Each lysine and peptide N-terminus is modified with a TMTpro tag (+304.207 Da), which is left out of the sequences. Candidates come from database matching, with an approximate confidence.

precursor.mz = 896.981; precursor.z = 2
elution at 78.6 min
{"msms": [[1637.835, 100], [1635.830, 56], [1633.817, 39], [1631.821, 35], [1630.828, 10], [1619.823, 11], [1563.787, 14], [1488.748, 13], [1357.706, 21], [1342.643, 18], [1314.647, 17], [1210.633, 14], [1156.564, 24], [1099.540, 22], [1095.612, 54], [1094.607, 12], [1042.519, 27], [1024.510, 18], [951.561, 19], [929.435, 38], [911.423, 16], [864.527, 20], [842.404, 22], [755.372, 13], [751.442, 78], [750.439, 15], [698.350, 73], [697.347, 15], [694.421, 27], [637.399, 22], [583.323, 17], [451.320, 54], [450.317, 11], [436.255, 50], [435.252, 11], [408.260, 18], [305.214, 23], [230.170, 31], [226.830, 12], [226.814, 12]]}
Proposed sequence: MFDGSSIGGWK, 99%
Modifications: only the fixed ones
Chemical formula: C69[13C]14H127N15[15N]4O22S
Monoisotopic mass: 1791.9475 Da
Backbone bonds with an ion: 10 of 10
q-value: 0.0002
Observed mass: 1791.947 Da
What each peak is:
751.442,y4
698.350,b3
451.320,y1
1095.612,y8
436.255,b1
929.435,b6
1042.519,b7
694.421,y3
1156.564,b9
305.214,intact tag
637.399,y2
1099.540,b8
842.404,b5
1357.706,y10
864.527,y5
951.561,y6
1342.643,b10
408.260,a1
1024.510,b7-18
583.323,b2
1314.647,a10
911.423,b6-18
1210.633,y9
755.372,b4

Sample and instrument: The peptides result from digestion with trypsin. Acquisition was done on Orbitrap Fusion Lumos.